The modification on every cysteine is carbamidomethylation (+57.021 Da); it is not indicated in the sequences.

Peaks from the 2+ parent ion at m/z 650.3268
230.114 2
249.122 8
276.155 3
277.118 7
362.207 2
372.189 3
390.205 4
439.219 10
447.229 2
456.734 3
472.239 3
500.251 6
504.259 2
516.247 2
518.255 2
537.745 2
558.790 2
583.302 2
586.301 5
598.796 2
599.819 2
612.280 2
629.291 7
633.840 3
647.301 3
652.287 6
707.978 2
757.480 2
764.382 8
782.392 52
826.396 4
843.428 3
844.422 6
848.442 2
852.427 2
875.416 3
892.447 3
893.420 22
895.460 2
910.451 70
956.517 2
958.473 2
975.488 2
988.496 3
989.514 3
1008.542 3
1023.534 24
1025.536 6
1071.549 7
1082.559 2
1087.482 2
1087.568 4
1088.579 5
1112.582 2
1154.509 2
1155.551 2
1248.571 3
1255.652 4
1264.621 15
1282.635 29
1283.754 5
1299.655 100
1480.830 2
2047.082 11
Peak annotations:
| m/z | ion |
|---|---|
| 276.155 | y2 +EK |
| 439.219 | y3 +Y |
| 782.392 | y5 +EK[+86.0368] |
| 910.451 | y6 +Q |
| 1023.534 | y7 +L |
| 277.118 | b2 +EF |
| 390.205 | b3 +L |
| 518.255 | b4 +Q |
| 647.301 | b5 +E |
| 764.382 | y5-H2O |
| 892.447 | y6-H2O |
| 893.420 | y6-NH3 |
| 372.189 | b3-H2O |
| 500.251 | b4-H2O |
| 629.291 | b5-H2O |
| 843.428 | b6-H2O |
| 249.122 | a2 |
| 362.207 | a3 |
| 472.239 | int(QEK[+86.0368]) |
Leading candidate: EFLQEK[+86.0368]YEK [strong, 90%]
Modified residues: hydroxyisobutyrylation on K6; Precursor mass error: -0.3 ppm; Matched intensity: 46%; Neutral mass: 1298.639 Da; Order not fixed by the main ion series: E1-F2, E8-K9

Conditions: The origin of the sample is Mus musculus. The sample: material: kidney. Protease: trypsin. Mass spectrometer used: timsTOF Pro. Processing: isotope clusters collapsed and converted to charge 1; other peaks left as measured.